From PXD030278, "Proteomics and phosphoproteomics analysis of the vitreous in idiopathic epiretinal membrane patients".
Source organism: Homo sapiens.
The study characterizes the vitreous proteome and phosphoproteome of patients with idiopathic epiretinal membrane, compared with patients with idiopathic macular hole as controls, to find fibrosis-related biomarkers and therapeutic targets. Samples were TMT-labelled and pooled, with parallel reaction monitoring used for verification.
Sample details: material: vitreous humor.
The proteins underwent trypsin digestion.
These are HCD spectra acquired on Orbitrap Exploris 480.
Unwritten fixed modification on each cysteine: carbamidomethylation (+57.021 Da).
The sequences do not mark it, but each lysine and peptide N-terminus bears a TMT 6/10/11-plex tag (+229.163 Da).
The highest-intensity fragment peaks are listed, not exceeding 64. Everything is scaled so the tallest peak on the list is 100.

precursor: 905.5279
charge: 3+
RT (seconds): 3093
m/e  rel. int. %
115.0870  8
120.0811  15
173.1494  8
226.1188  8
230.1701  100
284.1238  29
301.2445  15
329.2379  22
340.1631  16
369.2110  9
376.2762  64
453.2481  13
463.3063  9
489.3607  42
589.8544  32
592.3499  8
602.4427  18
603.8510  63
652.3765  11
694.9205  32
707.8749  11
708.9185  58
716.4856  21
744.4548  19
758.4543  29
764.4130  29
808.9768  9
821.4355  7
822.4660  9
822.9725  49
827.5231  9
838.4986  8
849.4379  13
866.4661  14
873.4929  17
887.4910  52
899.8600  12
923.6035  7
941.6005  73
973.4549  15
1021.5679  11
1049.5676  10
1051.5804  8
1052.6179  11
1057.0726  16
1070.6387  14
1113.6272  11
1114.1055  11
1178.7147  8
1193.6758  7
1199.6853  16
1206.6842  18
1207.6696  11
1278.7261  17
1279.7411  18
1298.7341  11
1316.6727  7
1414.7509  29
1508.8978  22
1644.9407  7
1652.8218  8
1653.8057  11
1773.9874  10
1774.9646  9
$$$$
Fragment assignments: 120.08 (Imm-F), 226.12 (internal PQ), 230.17 (tag ion), 301.24 (a1), 329.24 (b1), 340.16 (internal PQN), 376.28 (y1), 453.25 (internal PQNL), 489.36 (y2), 602.44 (y3), 603.85 (b6^2), 652.38 (b7^2), 708.92 (b8^2), 716.49 (y4), 758.45 (b9^2), 821.44 (a5), 822.97 (b10^2), 827.52 (y5-NH3), 849.44 (b5), 887.49 (b11^2), 899.86 (parent-NH3^3), 941.60 (y6), 1052.62 (y7-H2O), 1057.07 (b14^2), 1070.64 (y7), 1113.63 (b15^2), 1193.68 (y16^2), 1199.69 (y8), 1206.68 (b6), 1508.90 (y11), 1644.94 (b10), 1773.99 (b11)
Leading candidate: VFDE[-18.0106]FKPLVEEPQNLIK
Estimated confidence: 45%
Next best: VFD[-18.0106]EFKPLVEEPQNLIK (confidence 40%)
Positional isomers that this scan does not fully resolve.
Protein: Albumin (ALB, P02768) | Protein positions: 397-413 | Precursor neutral mass: 2713.562 Da